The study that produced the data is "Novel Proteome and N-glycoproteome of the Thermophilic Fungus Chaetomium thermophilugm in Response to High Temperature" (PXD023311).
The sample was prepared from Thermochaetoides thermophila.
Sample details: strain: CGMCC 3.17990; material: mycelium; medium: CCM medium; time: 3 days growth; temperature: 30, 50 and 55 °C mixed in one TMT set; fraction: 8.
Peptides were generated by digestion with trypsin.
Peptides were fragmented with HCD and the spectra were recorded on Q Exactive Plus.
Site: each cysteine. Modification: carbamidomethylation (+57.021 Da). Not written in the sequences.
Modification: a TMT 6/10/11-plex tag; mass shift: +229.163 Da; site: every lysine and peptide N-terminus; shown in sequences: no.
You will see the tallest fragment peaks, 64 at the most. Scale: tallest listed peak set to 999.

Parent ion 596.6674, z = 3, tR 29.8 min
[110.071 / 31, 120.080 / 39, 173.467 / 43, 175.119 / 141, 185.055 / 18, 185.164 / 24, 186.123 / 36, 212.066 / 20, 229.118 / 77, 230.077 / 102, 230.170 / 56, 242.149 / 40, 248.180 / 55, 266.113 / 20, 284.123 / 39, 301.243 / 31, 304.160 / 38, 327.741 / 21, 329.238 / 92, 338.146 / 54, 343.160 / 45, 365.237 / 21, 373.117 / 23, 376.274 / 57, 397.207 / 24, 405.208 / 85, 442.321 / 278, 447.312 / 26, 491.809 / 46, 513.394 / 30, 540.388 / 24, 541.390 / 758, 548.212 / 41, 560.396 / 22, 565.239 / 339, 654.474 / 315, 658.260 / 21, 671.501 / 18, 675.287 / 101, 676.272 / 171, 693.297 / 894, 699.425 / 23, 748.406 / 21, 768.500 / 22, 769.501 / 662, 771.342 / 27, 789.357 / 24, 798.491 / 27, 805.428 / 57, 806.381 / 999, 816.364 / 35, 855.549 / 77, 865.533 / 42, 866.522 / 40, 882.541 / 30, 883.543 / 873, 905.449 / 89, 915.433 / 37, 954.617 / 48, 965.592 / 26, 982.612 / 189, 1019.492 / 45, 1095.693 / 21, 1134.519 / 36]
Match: VLVLDNVIQCTER [secure]
PTMs: only the fixed ones; Precursor mass error: -0.6 ppm; Explained intensity: 88%; Bond coverage: 12 of 12; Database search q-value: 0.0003; Protein's organism: Chaetomium thermophilum; Neutral mass: 1786.980 Da; Order not fixed by the main ion series: none
Identified fragments:
ion	m/z
y1	175.12
internal LD	229.12
internal DN	230.08
intact tag	230.17
internal IQ	242.15
a1	301.24
y2	304.16
b1	329.24
y5-18^2	338.15
internal LDN	343.16
y3	405.21
b2	442.32
a3	513.39
b3	541.39
y4-17	548.21
y4	565.24
b4	654.47
y5-18	675.29
y5-17	676.27
y5	693.30
b5	769.50
y6-17	789.36
y6	806.38
a6	855.55
b6-18	865.53
b6-17	866.52
b6	883.54
y7	905.45
a7	954.62
b7-17	965.59
b7	982.61
y8	1019.49
b8	1095.69
y9	1134.52